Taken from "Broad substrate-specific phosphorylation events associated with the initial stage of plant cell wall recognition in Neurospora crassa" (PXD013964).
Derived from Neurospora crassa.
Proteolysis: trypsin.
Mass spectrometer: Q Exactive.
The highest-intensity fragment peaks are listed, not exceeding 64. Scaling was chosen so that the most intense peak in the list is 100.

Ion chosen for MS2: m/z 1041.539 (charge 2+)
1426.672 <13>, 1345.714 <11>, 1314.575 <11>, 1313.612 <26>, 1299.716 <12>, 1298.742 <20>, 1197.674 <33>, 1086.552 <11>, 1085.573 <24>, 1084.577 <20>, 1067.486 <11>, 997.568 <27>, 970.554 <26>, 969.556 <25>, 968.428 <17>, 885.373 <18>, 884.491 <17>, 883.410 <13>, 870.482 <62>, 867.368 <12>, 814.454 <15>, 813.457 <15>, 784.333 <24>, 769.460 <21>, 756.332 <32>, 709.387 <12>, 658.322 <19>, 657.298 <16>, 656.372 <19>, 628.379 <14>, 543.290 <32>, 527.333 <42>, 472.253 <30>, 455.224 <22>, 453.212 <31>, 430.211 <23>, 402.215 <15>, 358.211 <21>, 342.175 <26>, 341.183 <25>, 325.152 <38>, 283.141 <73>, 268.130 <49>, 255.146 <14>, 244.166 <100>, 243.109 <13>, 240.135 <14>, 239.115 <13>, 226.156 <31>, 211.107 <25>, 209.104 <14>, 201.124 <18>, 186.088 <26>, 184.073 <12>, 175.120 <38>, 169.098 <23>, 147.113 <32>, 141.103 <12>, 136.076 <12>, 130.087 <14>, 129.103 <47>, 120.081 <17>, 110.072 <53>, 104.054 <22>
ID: ISMEDAHTTVLDLLANNPK
Estimated probability: 0.90
Formula: C89H148N24O31S; Calculated monoisotopic mass: 2081.0463 Da; Share of listed intensity explained: 52%; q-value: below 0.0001; Protein: Protein phosphatase 2C homolog 2 (NCU04600, V5INS2); Order taken from the database: I1-S2, M3-H7, T9-V10
Fragment matches: {"104.054": "Imm-M", "110.072": "Imm-H", "129.103": "y1-H2O", "130.087": "y1-NH3", "147.113": "y1", "186.088": "int(AN)", "201.124": "b2", "209.104": "int(AH)", "226.156": "y2-H2O", "239.115": "int(HT)", "244.166": "y2", "341.183": "y3-NH3", "358.211": "y3", "455.224": "y4-NH3", "472.253": "y4", "543.290": "y5", "656.372": "y6", "657.298": "b12 2+", "709.387": "y13-H2O 2+", "756.332": "a7", "769.460": "y7", "784.333": "b7", "867.368": "b8-H2O", "884.491": "y8", "885.373": "b8", "968.428": "b9-H2O", "997.568": "y9", "1067.486": "b10-H2O", "1197.674": "y11", "1298.742": "y12", "1313.612": "b12", "1426.672": "b13"}